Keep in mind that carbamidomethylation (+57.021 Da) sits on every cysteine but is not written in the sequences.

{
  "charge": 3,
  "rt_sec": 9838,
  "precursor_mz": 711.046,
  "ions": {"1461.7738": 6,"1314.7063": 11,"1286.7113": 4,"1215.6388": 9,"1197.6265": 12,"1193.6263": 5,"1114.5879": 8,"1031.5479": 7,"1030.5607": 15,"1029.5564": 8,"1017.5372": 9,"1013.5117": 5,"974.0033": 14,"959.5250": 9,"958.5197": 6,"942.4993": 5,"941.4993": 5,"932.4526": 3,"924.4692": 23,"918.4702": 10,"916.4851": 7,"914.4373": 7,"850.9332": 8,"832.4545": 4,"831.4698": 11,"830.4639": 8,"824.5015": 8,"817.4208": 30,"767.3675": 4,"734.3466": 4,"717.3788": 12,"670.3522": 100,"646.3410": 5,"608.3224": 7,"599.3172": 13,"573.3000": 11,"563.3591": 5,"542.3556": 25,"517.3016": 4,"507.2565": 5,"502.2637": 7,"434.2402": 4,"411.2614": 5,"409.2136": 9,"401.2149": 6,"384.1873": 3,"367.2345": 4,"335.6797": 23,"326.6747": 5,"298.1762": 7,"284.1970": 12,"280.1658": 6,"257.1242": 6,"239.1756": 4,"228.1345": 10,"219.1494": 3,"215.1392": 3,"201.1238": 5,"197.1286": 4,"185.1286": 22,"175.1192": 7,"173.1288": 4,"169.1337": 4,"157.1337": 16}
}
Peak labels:
175.1192	y1
401.2149	y3
502.2637	y4
573.3000	y5
670.3522	y6
335.6797	y6 2+
817.4208	y7
409.2136	y7 2+
916.4851	y8
1017.5372	y9
850.9332	y15 2+
924.4692	y16 2+
974.0033	y17 2+
185.1286	b2
284.1970	b3
918.4702	b8
1114.5879	b10
1215.6388	b11
608.3224	b11 2+
1314.7063	b12
1461.7738	b13
384.1873	y3-NH3
326.6747	y6-H2O 2+
1197.6265	b11-H2O
599.3172	b11-H2O 2+
157.1337	a2
1286.7113	a12
169.1337	internal PV-CO
173.1288	internal VT-CO
197.1286	internal PV
201.1238	internal VT
280.1658	internal PVT-H2O
298.1762	internal PVT
Ranked matches: {"ALVFSDREPVTVFPATPER": 0.99}
Mods: none
Molecular formula: C97H151N25O29
Intensity explained: 67%
Bonds covered: 12 of 18
Stretches of unproven order: A1-L2, S5-E8, P9-V10, P17-E18

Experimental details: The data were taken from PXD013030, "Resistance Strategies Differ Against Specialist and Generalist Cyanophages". The study examines how naturally resistant marine Synechococcus cyanobacteria resist infection by specialist and generalist cyanophages, and whether resistance acts outside the cell (blocking entry) or inside it (arrest during infection). Proteomics was run on cyanobacterial cultures infected with cyanophages, plus an uninfected culture. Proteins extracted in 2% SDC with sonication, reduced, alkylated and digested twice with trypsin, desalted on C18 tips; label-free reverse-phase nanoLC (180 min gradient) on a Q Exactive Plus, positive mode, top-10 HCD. Recorded for this sample: organism: Synechococcus; treatment: cyanophage infection. Enzymatic digestion was performed using trypsin. Fragmentation used: HCD.